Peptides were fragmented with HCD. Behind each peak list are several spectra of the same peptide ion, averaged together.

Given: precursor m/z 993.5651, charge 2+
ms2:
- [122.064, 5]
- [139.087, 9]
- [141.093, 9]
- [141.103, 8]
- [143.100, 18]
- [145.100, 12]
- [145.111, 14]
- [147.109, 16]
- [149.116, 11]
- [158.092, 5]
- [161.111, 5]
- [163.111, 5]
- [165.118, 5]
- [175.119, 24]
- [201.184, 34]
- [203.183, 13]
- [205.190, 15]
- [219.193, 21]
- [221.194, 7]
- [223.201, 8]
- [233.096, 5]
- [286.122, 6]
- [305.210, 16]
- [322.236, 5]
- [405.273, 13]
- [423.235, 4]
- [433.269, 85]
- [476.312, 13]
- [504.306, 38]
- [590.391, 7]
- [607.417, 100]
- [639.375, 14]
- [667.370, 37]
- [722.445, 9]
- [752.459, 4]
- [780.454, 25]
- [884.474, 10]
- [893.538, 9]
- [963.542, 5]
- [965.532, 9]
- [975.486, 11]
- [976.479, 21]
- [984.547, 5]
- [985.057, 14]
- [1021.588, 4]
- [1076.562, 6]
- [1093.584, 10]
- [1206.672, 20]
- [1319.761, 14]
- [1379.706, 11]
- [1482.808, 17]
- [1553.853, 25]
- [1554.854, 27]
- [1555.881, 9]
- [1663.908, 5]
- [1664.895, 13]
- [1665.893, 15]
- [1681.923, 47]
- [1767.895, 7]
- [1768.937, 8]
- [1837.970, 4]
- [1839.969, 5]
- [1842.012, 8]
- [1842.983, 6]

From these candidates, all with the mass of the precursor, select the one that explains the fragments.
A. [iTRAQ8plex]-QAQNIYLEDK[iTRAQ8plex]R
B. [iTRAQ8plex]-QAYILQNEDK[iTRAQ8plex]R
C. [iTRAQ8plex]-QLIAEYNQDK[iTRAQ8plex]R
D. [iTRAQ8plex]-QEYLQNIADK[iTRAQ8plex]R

Option B.

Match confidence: 99%
Annotated peaks:
y1-NH3	158.092
y1	175.119
cleaved tag	305.210
a1	405.273
b1	433.269
a2	476.312
b2	504.306
y2-NH3	590.391
y2	607.417
a3	639.375
b3	667.370
y3	722.445
a4	752.459
b4	780.454
b5	893.538
y5	965.532
parent-H2O++	984.547
parent-NH3++	985.057
b6	1021.588
y6-NH3	1076.562
y6	1093.584
y7	1206.672
y8	1319.761
b9	1379.706
y9	1482.808
y10	1553.853
y10 isotope	1554.854
y10 2nd isotope	1555.881